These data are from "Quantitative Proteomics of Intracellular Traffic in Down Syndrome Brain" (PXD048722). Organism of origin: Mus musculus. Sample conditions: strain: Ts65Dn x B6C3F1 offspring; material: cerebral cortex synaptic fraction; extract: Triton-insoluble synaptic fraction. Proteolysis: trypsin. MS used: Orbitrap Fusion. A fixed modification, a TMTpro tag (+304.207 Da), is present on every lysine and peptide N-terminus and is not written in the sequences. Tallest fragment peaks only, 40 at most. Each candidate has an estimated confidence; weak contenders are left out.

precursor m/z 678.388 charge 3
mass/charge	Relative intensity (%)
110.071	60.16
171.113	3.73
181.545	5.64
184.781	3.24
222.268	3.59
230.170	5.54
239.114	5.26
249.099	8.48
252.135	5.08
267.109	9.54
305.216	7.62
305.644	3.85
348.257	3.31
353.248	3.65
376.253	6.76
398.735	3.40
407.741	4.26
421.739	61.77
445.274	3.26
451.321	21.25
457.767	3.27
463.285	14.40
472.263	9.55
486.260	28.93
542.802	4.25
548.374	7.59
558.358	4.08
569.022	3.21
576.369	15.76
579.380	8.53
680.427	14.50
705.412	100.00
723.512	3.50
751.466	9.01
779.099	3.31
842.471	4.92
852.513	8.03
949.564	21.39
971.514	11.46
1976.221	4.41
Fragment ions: 451.32 -> y1 +K; 579.38 -> y2 +Q; 680.43 -> y3 +T; 751.47 -> y4 +A; 852.51 -> y5 +T; 949.56 -> y6 +P; 376.25 -> b1 +A; 463.29 -> b2 +S; 576.37 -> b3 +I; 705.41 -> b4 +E; 842.47 -> b5 +H; 421.74 -> b5 2+; 971.51 -> b6 +E; 486.26 -> b6 2+; 542.80 -> b7 2+ +I; 445.27 -> b2-H2O; 558.36 -> b3-H2O; 348.26 -> a1; 548.37 -> a3; 239.11 -> int EH-CO; 249.10 -> int EH-H2O; 267.11 -> int EH; 110.07 -> Imm-H; 305.22 -> cleaved tag
Peptide matches:
1. ASIEHEIPTATQK (confidence 99%)
Elemental formula: C77[13C]14H151N19[15N]4O28
Calculated monoisotopic mass: 2032.1450 Da
Matched intensity: 86%
Cleavages seen: 12 of 12
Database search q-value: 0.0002
Protein match: Protein phosphatase 1 regulatory subunit 21 (Ppp1r21, Q3TDD9)
Taxon: Mus musculus
Neutral mass: 2032.142 Da